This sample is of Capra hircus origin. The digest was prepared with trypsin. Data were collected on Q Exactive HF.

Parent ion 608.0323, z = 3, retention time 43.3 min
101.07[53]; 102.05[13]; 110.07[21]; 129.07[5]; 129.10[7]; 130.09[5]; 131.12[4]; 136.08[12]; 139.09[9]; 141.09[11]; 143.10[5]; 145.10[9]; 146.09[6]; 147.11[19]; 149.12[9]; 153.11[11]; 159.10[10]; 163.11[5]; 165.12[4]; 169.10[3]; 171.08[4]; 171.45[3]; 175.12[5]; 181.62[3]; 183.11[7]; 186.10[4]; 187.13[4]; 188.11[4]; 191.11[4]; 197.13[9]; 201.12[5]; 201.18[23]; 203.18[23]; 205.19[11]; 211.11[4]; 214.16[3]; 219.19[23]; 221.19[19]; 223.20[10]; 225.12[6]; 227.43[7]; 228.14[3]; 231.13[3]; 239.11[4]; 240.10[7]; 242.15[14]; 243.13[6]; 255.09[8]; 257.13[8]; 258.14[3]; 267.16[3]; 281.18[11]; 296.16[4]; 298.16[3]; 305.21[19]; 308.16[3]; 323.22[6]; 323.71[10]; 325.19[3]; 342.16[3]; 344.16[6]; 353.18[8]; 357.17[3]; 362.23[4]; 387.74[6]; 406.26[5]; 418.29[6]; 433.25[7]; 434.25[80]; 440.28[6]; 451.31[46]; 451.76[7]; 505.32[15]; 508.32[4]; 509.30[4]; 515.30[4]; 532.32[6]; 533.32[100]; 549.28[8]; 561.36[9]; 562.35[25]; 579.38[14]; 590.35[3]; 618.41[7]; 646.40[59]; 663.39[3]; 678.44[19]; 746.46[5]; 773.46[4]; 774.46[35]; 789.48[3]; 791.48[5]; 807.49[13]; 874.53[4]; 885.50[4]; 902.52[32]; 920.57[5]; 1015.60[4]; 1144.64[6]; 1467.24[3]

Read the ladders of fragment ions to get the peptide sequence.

Taking the precursor at m/z 608.0323 with its charge of 3+, we get a neutral mass of 1821.075 Da.

In the y series, reading runs from the C-terminus and begins at water plus a proton (19.018):
y1 451.31: +432.29 = K(+304.21)
y2 579.38: +128.07 = Q
y3 678.44: +99.06 = V
y4 807.49: +129.05 = E
y5 920.57: +113.08 = L/I
What remains between the final y ion and the whole peptide (MH+)? 901.51 = an unread stretch

b ladder from the N-terminus, baseline proton = 1.007:
b1 434.25: +433.24 = E with the terminal +304.21
b2 533.32: +99.07 = V
b3 646.40: +113.08 = L/I
b4 774.46: +128.06 = Q
b5 902.52: +128.06 = Q
b6 1015.60: +113.08 = L/I
b7 1144.64: +129.04 = E
From the last b ion up to MH+ less water: 659.43 = an unread stretch

The peptide that matches is (+304.21)-EVLQQLEVQK(+304.21), with a calculated mass of 1821.082 Da. These steps cannot tell L from I.

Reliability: secure, 99%
Peaks accounted for:
imm(Q)	101.07
imm(E)	102.05
internal LQ-CO	214.16
internal LQ	242.15
internal LE	243.13
internal EVQ	357.17
a1	406.26
b1	434.25
y1	451.31
a2	505.32
b2-H2O	515.30
b2	533.32
y2-H2O	561.36
y2-NH3	562.35
y2	579.38
a3	618.41
b3	646.40
y3	678.44
b4	774.46
y4-H2O	789.48
y4	807.49
a5	874.53
b5-NH3	885.50
b5	902.52
y5	920.57
b6	1015.60
b7	1144.64